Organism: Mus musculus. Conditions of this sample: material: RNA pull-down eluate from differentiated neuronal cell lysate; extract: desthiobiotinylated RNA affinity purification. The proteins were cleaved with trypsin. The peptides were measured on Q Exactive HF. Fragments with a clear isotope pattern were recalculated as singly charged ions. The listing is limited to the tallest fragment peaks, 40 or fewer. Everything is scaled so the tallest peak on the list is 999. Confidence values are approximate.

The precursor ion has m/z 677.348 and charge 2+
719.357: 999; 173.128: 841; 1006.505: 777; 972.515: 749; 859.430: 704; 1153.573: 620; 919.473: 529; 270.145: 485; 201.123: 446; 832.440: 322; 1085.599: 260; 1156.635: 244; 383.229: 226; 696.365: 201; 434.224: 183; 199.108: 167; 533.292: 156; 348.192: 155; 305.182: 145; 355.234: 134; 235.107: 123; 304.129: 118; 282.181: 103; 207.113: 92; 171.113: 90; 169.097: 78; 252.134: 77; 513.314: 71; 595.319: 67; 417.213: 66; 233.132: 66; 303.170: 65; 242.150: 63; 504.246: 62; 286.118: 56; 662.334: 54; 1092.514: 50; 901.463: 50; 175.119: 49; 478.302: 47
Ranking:
#1 SLFSSIGEVESAK, probability 0.99
PTMs: none
Molecular formula: C59H96N14O22
Calculated mass: 1352.6824 Da
Explained intensity: 58%
Backbone bonds with an ion: 9 of 12
Protein match: ELAV-like protein 1 (Elavl1, P70372)
Position in protein: 38-50
Protein's organism: Mus musculus
Fragment matches:
| m/z | ion |
|---|---|
| 305.18 | y3 |
| 434.22 | y4 |
| 533.29 | y5 |
| 662.33 | y6 |
| 719.36 | y7 |
| 832.44 | y8 |
| 919.47 | y9 |
| 1006.51 | y10 |
| 1153.57 | y11 |
| 201.12 | b2 |
| 348.19 | b3 |
| 901.46 | y9-H2O |
| 417.21 | b4-H2O |
| 504.25 | b5-H2O |
| 173.13 | a2 |
| 171.11 | IG internal |
| 207.11 | FS-CO internal |
| 235.11 | FS internal |